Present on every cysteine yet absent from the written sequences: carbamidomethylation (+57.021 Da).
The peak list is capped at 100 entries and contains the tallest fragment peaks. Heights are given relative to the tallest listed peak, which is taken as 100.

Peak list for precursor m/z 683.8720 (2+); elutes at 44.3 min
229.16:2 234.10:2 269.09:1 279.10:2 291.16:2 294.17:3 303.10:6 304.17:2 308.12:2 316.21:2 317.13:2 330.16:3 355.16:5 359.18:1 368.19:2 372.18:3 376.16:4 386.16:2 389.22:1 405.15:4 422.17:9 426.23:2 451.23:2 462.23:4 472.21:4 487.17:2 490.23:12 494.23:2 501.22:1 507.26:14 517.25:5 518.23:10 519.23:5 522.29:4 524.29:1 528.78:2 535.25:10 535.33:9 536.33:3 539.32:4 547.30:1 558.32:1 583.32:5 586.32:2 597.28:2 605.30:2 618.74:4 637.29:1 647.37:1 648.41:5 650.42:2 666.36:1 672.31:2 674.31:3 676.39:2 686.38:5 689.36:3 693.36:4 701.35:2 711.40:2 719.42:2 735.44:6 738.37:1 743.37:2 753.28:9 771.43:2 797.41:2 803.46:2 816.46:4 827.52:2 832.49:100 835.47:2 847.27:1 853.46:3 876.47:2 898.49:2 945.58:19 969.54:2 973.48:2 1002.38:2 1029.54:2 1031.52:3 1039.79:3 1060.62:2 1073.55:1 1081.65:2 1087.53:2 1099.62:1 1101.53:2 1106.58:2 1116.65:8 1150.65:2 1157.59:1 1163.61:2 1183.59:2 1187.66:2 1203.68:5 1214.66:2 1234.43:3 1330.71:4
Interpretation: YSGNLPSIQIFK
ID confidence: 99%
Chemical formula: C64H99N15O18
Monoisotopic mass: 1365.7293 Da
Mass error: +0.1 ppm
Matched intensity: 52%
Organism: Flavobacterium johnsoniae
Observed mass: 1365.729 Da
Peak annotations:
832.49: y7
945.58: y8
507.26: a5
518.23: b5-NH3
535.25: b5
535.33: y4
422.17: b4
1116.65: y10
735.44: y6
1203.68: y11
686.38: int PSIQIF
517.25: b5-H2O
648.41: y5
405.15: b4-NH3
539.32: int PSIQI
308.12: b3
1099.62: y10-NH3
1073.55: b10
389.22: int QIF

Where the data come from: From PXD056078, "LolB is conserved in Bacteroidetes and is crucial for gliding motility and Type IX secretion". The biological material was derived from Flavobacterium johnsoniae. Digest: trypsin. Recorded on timsTOF Pro.